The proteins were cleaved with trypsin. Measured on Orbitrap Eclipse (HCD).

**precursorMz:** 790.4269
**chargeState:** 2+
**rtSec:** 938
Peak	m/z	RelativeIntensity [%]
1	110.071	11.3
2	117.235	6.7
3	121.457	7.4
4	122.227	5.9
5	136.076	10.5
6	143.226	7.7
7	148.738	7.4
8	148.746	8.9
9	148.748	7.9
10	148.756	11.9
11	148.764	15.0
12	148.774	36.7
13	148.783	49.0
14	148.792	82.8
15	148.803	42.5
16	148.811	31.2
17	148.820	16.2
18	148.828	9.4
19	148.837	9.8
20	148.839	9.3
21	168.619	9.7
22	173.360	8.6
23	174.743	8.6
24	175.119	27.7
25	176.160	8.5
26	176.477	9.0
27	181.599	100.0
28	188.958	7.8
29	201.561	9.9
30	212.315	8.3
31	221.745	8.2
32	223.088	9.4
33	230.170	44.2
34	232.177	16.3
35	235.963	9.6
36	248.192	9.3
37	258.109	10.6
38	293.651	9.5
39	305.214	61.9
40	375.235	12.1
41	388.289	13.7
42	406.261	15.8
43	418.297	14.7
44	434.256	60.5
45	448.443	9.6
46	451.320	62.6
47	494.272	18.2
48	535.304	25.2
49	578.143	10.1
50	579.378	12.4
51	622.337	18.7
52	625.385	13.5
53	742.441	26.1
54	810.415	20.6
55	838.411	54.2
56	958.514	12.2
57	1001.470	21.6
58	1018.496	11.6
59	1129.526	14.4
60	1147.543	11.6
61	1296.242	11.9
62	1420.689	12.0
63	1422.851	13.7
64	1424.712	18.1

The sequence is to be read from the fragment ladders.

The precursor m/z of 790.4269 at charge 2+ translates to a neutral mass of 1578.839 Da.

Reading the y ions from the C-terminus, with water plus a proton (19.018) as the start:
y1 451.320: +432.302 = K(+304.21)
y2 579.378: +128.058 = Q
y3 742.441: +163.063 = Y
y5 958.514: +216.073 = possibly D + T, or E + S (order not shown)
Final y -> MH+: 621.33 = possibly M + W, after taking off the terminal +304.21 (order not shown)

b ladder, starting at 1.007 for a proton, read from the N-terminus:
b1 434.256: +433.249 = E with the terminal +304.21
b2 535.304: +101.048 = T
b3 622.337: +87.033 = S
b5 838.411: +216.074 = possibly D + T, or E + S (order not shown)
b6 1001.470: +163.059 = Y
b7 1129.526: +128.056 = Q
Going from the last b ion to the whole peptide (MH+ minus water): 432.31 = K(+304.21)

Result: [+304.2071]-ETS[216.074 Da]YQK[+304.2071], incomplete where a mass is shown.

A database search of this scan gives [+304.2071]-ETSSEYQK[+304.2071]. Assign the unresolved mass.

SE accounts for the 216.074 gap (calc. 216.075).
The whole peptide comes to 1578.839 Da, against 1578.839 measured.

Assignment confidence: 99%
Labelled peaks: 451.320 y1, 579.378 y2, 742.441 y3, 958.514 y5, 434.256 b1, 535.304 b2, 622.337 b3, 838.411 b5, 1001.470 b6, 1129.526 b7, 406.261 a1, 810.415 a5, 136.076 Y immonium, 305.214 tag ion